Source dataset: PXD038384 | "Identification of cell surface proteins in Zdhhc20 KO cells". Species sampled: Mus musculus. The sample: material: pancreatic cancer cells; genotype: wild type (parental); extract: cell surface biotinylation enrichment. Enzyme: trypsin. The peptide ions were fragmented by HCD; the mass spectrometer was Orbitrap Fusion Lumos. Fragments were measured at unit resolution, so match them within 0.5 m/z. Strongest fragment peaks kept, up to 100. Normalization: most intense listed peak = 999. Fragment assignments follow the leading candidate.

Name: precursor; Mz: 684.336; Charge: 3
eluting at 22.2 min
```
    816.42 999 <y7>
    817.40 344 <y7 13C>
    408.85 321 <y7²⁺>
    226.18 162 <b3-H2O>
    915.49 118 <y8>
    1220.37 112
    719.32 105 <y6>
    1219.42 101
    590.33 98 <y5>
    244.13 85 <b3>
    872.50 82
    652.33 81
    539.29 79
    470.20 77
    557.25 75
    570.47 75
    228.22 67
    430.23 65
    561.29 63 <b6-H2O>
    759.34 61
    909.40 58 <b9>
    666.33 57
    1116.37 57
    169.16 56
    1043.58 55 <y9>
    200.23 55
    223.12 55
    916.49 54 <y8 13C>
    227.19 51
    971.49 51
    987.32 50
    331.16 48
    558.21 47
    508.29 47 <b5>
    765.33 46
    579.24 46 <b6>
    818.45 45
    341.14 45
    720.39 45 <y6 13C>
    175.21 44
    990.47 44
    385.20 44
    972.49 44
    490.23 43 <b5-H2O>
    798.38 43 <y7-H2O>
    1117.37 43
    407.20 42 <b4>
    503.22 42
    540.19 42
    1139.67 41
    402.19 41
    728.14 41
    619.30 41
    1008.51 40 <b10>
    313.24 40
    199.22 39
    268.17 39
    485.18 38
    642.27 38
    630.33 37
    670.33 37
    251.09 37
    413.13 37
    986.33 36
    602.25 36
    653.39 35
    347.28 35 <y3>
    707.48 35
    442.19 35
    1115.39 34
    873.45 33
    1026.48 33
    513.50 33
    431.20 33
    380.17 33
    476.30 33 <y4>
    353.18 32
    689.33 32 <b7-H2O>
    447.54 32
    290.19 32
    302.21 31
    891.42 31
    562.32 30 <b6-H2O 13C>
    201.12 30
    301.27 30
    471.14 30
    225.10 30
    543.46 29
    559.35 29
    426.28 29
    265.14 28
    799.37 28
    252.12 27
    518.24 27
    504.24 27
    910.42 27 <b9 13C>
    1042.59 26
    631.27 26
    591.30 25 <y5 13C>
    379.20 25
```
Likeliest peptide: GSVYTAQSDVQVPENESIK, 99%
Modified residues: none
Elemental formula: C87H139N23O34
Calculated monoisotopic mass: 2049.9855 Da
Cleavages seen: 12 of 18
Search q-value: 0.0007
Protein's organism: Mus musculus
Precursor neutral mass: 2049.986 Da
Stretches of unproven order: G1-V3, Q7-D9, S17-K19